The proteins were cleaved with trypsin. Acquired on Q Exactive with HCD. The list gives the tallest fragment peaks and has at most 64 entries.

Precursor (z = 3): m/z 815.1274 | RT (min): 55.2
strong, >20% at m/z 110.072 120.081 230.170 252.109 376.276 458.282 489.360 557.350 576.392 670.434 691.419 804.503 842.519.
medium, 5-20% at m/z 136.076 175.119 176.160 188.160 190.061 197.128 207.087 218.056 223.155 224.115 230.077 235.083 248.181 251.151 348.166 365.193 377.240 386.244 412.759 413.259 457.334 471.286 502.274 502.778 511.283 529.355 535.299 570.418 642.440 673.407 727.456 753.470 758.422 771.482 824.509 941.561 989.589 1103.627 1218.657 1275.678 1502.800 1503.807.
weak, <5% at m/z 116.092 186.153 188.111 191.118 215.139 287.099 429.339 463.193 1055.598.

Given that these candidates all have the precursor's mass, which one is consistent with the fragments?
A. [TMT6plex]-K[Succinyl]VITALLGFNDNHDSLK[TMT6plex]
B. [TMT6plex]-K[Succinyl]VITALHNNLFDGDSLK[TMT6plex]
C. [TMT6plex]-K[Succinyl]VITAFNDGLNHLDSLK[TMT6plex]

C
The b and y ion matches total 10 for A, 10 for B and 19 for C.

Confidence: high
Peak annotations:
| m/z | ion |
|---|---|
| 110.072 | immonium H |
| 120.081 | immonium F |
| 197.128 | internal-IT-H2O |
| 215.139 | internal-IT |
| 223.155 | internal-HL-CO |
| 224.115 | internal-NH-CO |
| 230.077 | internal-ND |
| 230.170 | whole tag |
| 251.151 | internal-HL |
| 252.109 | internal-NH |
| 287.099 | internal-NDG |
| 365.193 | internal-LNH |
| 376.276 | y1 |
| 377.240 | b4-H2O^2+ |
| 386.244 | b4^2+ |
| 412.759 | b5-H2O^2+ |
| 458.282 | b1 |
| 471.286 | y6^2+ |
| 489.360 | y2 |
| 529.355 | a2 |
| 557.350 | b2 |
| 576.392 | y3 |
| 642.440 | a3 |
| 670.434 | b3 |
| 673.407 | y4-H2O |
| 691.419 | y4 |
| 753.470 | b4-H2O |
| 771.482 | b4 |
| 804.503 | y5 |
| 824.509 | b5-H2O |
| 842.519 | b5 |
| 941.561 | y6 |
| 989.589 | b6 |
| 1055.598 | y7 |
| 1103.627 | b7 |
| 1218.657 | b8 |
| 1275.678 | b9 |
| 1502.800 | b11 |
| 1503.807 | b11 isotope |